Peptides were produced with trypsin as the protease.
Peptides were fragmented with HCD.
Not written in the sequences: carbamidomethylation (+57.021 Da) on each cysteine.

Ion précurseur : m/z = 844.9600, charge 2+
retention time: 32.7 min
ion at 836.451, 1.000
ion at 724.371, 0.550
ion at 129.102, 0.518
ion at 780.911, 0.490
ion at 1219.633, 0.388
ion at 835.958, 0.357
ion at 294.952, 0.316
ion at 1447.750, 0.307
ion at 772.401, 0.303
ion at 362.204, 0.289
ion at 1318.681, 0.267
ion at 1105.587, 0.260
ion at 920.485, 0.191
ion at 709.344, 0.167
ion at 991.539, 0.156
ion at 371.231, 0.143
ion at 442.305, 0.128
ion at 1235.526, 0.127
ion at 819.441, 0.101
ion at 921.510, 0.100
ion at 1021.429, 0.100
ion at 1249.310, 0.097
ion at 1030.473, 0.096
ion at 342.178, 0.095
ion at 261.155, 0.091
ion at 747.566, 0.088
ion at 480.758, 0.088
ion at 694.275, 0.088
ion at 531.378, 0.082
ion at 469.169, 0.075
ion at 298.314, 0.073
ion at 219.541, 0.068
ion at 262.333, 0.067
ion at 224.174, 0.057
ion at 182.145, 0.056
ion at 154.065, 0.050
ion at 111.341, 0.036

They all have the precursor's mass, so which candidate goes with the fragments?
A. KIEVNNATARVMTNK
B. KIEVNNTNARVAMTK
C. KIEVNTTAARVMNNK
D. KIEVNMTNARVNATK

A, i.e. KIEVNNATARVMTNK.

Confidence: 0.99
Peak annotations: 261.16 = y2+, 362.20 = y3+, 819.44 = y7+, 920.49 = y8+, 991.54 = y9+, 1105.59 = y10+, 1219.63 = y11+, 1318.68 = y12+, 1447.75 = y13+, 724.37 = y13++, 780.91 = y14++, 371.23 = b3+, 129.10 = y1-H2O+, 772.40 = y14-NH3++, 224.17 = b2-H2O+, 835.96 = parent-H2O++, 836.45 = parent-NH3++